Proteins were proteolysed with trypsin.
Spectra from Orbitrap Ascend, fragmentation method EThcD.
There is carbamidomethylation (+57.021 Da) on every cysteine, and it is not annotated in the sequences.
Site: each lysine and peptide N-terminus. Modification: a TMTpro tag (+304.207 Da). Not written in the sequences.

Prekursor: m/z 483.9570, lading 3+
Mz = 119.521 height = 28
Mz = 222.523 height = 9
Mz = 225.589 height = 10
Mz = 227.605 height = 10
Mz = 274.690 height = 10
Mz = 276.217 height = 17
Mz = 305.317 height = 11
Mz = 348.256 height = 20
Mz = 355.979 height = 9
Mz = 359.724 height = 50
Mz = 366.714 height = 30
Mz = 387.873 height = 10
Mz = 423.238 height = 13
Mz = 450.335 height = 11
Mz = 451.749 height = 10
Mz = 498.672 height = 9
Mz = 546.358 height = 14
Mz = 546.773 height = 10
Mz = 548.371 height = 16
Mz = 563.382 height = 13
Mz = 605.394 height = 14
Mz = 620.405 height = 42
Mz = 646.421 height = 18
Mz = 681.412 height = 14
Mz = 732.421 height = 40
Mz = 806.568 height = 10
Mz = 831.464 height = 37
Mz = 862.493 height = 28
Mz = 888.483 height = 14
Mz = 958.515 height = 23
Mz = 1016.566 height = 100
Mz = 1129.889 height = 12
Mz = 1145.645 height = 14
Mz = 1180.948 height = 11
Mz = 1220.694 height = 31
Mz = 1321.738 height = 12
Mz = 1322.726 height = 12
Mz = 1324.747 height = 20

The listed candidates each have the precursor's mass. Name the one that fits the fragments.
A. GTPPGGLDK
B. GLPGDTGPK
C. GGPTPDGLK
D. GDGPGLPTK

B - GLPGDTGPK. Matched b, y, c and z ions by option: 1 for A, 6 for B, 1 for C and 1 for D.

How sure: 90%
Matched peaks: 274.69 (y2^2) | 548.37 (y2) | 605.39 (y3) | 646.42 (c4) | 862.49 (c6) | 958.52 (y7-NH3) | 1016.57 (c8)